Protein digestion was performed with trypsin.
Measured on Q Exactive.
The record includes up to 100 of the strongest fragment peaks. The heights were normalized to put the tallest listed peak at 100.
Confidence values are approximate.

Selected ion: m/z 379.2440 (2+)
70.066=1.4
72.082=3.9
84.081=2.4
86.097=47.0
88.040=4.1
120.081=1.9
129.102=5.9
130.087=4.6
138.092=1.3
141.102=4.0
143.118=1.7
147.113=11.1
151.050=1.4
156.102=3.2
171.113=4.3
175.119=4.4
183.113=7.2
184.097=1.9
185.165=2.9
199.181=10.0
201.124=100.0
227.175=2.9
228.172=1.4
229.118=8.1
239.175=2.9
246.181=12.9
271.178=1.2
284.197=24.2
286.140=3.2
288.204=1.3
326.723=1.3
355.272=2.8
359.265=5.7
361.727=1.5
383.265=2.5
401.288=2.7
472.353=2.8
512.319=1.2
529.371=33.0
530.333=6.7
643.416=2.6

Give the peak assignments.
y1 +K 147.113
y2 +V 246.181
y3 +L 359.265
y4 +L 472.353
y5 +G 529.371
b2 +DL 229.118
b3 +G 286.140
y1-H2O 129.102
y1-NH3 130.087
y2-H2O 228.172
a1 88.040
a2 201.124
internal LG-CO 143.118
internal LG 171.113
internal LL-CO 199.181
internal LL 227.175
internal LGL 284.197
internal GLLV 383.265
imm. V 72.082
imm. K-NH3 84.081
imm. L/I 86.097

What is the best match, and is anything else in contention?
DLGLLVK (0.99)

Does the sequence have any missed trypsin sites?
It has none.

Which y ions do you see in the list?
y1, y2, y3, y4 and y5.

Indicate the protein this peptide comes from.
RNA polymerase sigma factor SigA (sigA, Q8GGT8), residues 137 to 143.

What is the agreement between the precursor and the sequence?
The theoretical m/z is 379.2445, which gives an error of -1.4 ppm.